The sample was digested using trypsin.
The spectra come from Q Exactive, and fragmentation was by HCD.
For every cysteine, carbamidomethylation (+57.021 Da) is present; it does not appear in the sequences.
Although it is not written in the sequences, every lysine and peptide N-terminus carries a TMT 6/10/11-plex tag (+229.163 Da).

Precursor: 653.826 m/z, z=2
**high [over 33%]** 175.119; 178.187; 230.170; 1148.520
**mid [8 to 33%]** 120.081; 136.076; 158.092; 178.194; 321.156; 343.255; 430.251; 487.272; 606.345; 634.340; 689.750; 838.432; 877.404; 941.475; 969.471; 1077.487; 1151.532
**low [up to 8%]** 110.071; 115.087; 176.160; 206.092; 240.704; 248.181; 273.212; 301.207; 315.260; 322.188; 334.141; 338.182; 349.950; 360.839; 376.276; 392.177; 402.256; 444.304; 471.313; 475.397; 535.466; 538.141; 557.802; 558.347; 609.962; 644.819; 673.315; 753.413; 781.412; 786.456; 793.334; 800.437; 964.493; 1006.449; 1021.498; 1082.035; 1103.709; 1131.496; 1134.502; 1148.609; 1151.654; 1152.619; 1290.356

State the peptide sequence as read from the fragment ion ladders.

Precursor m/z = 653.826, charge = 2+, neutral mass = 1305.637 Da.

From a start of water plus a proton (19.018), the y ions read from the C-terminal end:
y1 175.119: +156.101 = R
y2 338.182: +163.063 = Y
y(n) 673.315: +335.133 = a gap, left open
y(n) 877.404: +204.089 = possibly F + G
y(n) 1006.449: +129.045 = E
From the final y ion to the full peptide (MH+): 300.20 = A with the terminal +229.16

In the b series, reading runs from the N-terminus and begins at a proton (1.007):
b1 301.207: +300.200 = A with the terminal +229.16
b2 430.251: +129.044 = E
b3 487.272: +57.021 = G
b4 634.340: +147.068 = F
b5 781.412: +147.072 = F
b6 838.432: +57.020 = G
b7 969.471: +131.039 = M
Going from the last b ion to the whole peptide (MH+ minus water): 319.16 = possibly R + Y

The matched peptide reads AEGFFGMYR and has a calculated mass of 1305.638 Da.

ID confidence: 99%
Annotated peaks: [(175.119, "y1"), (338.182, "y2"), (673.315, "y5"), (877.404, "y7"), (1006.449, "y8"), (301.207, "b1"), (430.251, "b2"), (487.272, "b3"), (634.340, "b4"), (781.412, "b5"), (838.432, "b6"), (969.471, "b7"), (158.092, "y1-NH3"), (321.156, "y2-NH3"), (273.212, "a1"), (402.256, "a2"), (606.345, "a4"), (753.413, "a5"), (941.475, "a7"), (644.819, "parent-H2O++"), (334.141, "internal EGF"), (120.081, "imm. F"), (136.076, "imm. Y"), (230.170, "whole tag")]